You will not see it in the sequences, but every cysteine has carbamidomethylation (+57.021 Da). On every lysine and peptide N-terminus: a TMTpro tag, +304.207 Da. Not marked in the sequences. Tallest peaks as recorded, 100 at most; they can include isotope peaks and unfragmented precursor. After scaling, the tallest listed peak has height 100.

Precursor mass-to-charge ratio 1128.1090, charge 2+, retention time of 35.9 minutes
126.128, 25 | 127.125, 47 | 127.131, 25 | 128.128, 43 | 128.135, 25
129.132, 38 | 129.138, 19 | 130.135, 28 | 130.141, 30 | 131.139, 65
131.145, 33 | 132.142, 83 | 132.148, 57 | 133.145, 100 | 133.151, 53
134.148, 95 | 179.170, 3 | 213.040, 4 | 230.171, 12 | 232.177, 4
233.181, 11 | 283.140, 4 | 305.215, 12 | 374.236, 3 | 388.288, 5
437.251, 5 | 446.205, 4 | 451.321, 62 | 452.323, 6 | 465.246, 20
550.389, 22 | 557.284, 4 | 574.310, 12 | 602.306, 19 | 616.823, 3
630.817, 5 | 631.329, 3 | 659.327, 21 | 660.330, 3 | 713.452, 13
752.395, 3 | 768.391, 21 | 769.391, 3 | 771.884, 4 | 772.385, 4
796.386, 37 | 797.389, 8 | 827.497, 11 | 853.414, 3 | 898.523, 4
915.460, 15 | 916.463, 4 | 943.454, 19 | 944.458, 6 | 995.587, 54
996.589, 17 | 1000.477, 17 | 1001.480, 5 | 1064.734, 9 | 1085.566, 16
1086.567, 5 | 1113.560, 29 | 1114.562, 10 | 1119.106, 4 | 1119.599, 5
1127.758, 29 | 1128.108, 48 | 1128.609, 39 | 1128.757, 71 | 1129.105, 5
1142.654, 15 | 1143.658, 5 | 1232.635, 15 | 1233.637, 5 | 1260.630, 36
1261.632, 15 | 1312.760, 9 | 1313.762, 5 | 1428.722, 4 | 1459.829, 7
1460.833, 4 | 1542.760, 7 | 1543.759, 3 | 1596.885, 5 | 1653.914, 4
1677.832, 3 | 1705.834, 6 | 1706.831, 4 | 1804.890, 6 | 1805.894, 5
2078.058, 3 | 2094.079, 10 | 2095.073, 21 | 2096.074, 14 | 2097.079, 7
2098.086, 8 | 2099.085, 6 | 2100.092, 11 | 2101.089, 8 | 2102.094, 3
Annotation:
y1 451.32
y2 550.39
y3 713.45
y4 827.50
y6 995.59
y7 1142.65
y9 1312.76
y10 1459.83
y11 1596.89
y12 1653.91
b1 465.25
b2 602.31
b3 659.33
b4 796.39
b5 943.45
b6 1000.48
b7 1113.56
b7^2 557.28
b8 1260.63
b8^2 630.82
b10 1428.72
b11 1542.76
b11^2 771.88
b12 1705.83
b12^2 853.41
b13 1804.89
a1 437.25
a2 574.31
a3 631.33
a4 768.39
a5 915.46
a7 1085.57
a8 1232.64
a12 1677.83
prec-H2O^2 1119.11
prec-NH3^2 1119.60
prec^2 1128.11
int(PAN) 283.14
int(PANY) 446.21
whole tag 305.22
tag reporter 126.13
tag reporter 127.13
tag reporter 127.13
tag reporter 128.13
tag reporter 128.14
tag reporter 129.13
tag reporter 129.14
tag reporter 130.14
tag reporter 130.14
tag reporter 131.14
tag reporter 131.15
tag reporter 132.14
tag reporter 132.15
tag reporter 133.15
tag reporter 133.15
tag reporter 134.15
y1 isotope 452.32
b3 isotope 660.33
a4 isotope 769.39
b11^2 isotope 772.39
b4 isotope 797.39
a5 isotope 916.46
b5 isotope 944.46
y6 isotope 996.59
b6 isotope 1001.48
a7 isotope 1086.57
b7 isotope 1114.56
prec^2 isotope 1128.61
prec^2 2nd isotope 1129.11
y7 isotope 1143.66
a8 isotope 1233.64
b8 isotope 1261.63
y9 isotope 1313.76
y10 isotope 1460.83
b11 isotope 1543.76
b12 isotope 1706.83
b13 isotope 1805.89
Candidates, best first:
* CHGHFGLFPANYVK | 0.99
Formula: C93[13C]14H157N23[15N]4O24S
Calculated mass: 2254.1967 Da
Explained intensity: 86%
Protein match: Hematopoietic lineage cell-specific protein (HCLS1, P14317)
Protein's organism: Homo sapiens
Stretches of unproven order: P9-A10

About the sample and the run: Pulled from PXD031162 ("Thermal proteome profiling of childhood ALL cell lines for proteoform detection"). The sample comes from Homo sapiens. Experimental condition: material: cells; health: childhood B cell precursor acute lymphoblastic leukemia; extract: soluble protein after heat treatment; fraction: 57. The protein sample was treated with trypsin for digestion. Run on Q Exactive HF, fragmented with HCD.